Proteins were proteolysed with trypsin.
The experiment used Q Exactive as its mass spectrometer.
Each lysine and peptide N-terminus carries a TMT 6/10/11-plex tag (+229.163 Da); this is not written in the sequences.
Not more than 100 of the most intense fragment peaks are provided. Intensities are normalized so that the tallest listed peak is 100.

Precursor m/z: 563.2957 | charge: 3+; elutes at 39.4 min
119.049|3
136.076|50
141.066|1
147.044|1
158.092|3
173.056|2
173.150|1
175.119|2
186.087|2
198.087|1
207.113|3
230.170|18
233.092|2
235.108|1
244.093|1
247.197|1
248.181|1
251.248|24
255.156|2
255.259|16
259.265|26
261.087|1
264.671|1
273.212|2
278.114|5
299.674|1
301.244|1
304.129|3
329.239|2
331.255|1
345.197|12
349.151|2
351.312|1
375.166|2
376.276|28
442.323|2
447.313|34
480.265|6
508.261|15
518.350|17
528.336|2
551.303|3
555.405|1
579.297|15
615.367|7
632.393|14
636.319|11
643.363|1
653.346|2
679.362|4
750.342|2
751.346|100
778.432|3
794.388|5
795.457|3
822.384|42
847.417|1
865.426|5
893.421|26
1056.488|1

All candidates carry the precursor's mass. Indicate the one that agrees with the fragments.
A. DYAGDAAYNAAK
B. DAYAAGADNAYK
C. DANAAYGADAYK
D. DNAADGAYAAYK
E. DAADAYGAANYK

A, peptide DYAGDAAYNAAK. Matched b and y ions by option: 13 for A, 3 for B, 2 for C, 2 for D and 4 for E.

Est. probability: 99%
Peaks accounted for: 136.076 (immonium Y), 158.092 (internal NA-CO), 173.056 (internal GD), 186.087 (internal NA), 207.113 (internal YA-CO), 230.170 (whole tag), 235.108 (internal YA), 244.093 (internal AGD), 278.114 (internal YN), 345.197 (b1), 349.151 (internal AYN), 376.276 (y1), 447.313 (y2), 480.265 (a2), 508.261 (b2), 518.350 (y3), 551.303 (a3), 579.297 (b3), 615.367 (y4-NH3), 632.393 (y4), 636.319 (b4), 751.346 (b5), 778.432 (y5-NH3), 794.388 (a6), 795.457 (y5), 822.384 (b6), 865.426 (a7), 893.421 (b7), 1056.488 (b8)